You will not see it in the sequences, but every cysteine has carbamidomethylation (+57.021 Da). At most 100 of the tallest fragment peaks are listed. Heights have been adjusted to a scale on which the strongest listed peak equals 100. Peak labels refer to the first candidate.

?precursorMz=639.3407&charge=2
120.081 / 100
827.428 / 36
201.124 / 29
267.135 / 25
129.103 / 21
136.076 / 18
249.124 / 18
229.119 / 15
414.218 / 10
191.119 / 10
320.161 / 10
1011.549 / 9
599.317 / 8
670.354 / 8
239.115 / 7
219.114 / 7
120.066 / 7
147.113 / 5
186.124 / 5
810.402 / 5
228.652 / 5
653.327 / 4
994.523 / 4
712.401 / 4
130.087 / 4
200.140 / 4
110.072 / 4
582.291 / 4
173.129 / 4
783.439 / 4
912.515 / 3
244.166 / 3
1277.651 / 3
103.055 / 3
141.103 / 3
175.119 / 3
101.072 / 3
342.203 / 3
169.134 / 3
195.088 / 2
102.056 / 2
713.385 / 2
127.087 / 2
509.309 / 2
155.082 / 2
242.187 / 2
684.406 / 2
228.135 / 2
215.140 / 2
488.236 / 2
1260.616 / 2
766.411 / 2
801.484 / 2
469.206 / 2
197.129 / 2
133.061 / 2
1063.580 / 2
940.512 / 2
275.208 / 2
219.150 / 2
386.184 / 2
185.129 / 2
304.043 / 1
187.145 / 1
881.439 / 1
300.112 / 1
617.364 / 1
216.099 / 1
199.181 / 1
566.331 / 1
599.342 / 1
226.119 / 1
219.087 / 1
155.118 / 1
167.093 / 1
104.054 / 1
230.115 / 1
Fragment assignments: [(120.066, "y1 +T"), (267.135, "y2 +F"), (229.119, "b2 +DI"), (342.203, "b3 +L"), (599.342, "b5 +KE"), (713.385, "b6 +N"), (827.428, "b7 +N"), (414.218, "b7 2+"), (940.512, "b8 +I"), (1011.549, "b9 +A"), (102.056, "y1-H2O"), (249.124, "y2-H2O"), (320.161, "y3-H2O"), (810.402, "b7-NH3"), (994.523, "b9-NH3"), (201.124, "a2"), (912.515, "a8"), (185.129, "IA internal"), (191.119, "AF-CO internal"), (200.140, "NI-CO internal"), (219.114, "AF internal"), (228.135, "NI internal"), (242.187, "LK internal"), (120.081, "imm(F)")]
Rank 1: DILKENNIAFT (0.99)
Modified residues: none; Molecular formula: C57H92N14O19; Error: +0.4 ppm; Cleavages seen: 8 of 10; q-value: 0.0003; From protein: Small ribosomal subunit protein mS31 (Mrps31, Q61733); Protein positions: 374-384; Neutral mass: 1276.667 Da

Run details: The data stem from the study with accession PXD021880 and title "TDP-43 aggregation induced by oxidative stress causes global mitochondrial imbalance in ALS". Sample source (organism): Mus musculus. The peptides result from digestion with trypsin. What were the spectra measured on? Q Exactive HF. Charge deconvolution was applied to those fragments whose charge was readable.